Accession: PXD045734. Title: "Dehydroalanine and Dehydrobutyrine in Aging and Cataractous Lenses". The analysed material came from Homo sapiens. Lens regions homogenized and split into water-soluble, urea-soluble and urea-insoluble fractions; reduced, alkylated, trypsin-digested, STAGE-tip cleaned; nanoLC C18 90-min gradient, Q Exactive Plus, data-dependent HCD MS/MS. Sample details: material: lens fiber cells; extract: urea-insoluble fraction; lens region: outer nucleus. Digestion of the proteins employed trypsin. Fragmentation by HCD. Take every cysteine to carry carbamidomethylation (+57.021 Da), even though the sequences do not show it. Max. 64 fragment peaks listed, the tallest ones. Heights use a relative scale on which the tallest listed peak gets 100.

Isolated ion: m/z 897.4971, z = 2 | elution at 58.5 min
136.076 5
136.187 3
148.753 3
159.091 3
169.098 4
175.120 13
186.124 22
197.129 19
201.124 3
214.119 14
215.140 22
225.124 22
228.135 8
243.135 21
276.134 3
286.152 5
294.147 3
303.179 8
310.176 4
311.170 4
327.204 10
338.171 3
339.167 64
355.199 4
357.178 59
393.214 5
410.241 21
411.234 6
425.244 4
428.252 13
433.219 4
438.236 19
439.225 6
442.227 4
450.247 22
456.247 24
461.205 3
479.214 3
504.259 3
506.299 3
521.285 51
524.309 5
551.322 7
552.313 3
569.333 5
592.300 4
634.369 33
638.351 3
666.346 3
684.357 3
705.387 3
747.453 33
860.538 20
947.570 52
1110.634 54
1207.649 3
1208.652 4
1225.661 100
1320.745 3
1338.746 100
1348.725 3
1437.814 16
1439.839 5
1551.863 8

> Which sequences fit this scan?
ELNVLDYSLLIAFQR
P(correct): 0.99

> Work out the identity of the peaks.
136.076 (immonium Y) | 175.120 (y1) | 186.124 (NV-CO internal) | 201.124 (SL internal) | 214.119 (NV internal) | 215.140 (a2) | 225.124 (b2-H2O) | 228.135 (LN internal) | 243.135 (b2) | 276.134 (FQ internal) | 286.152 (y2-NH3) | 303.179 (y2) | 327.204 (LNV internal) | 339.167 (b3-H2O) | 357.178 (b3) | 428.252 (a4) | 433.219 (y3-NH3) | 438.236 (b4-H2O) | 450.247 (y3) | 456.247 (b4) | 479.214 (LDYS internal) | 504.259 (y4-NH3) | 521.285 (y4) | 551.322 (b5-H2O) | 569.333 (b5) | 634.369 (y5) | 666.346 (b6-H2O) | 684.357 (b6) | 747.453 (y6) | 860.538 (y7) | 947.570 (y8) | 1110.634 (y9) | 1207.649 (y10-H2O) | 1208.652 (y10-H2O isotope) | 1225.661 (y10) | 1320.745 (y11-H2O) | 1338.746 (y11) | 1437.814 (y12) | 1551.863 (y13)

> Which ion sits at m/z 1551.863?
The signal at m/z 1551.863 is annotated y13: the last 13 residues (NVLDYSLLIAFQR), charge 1+.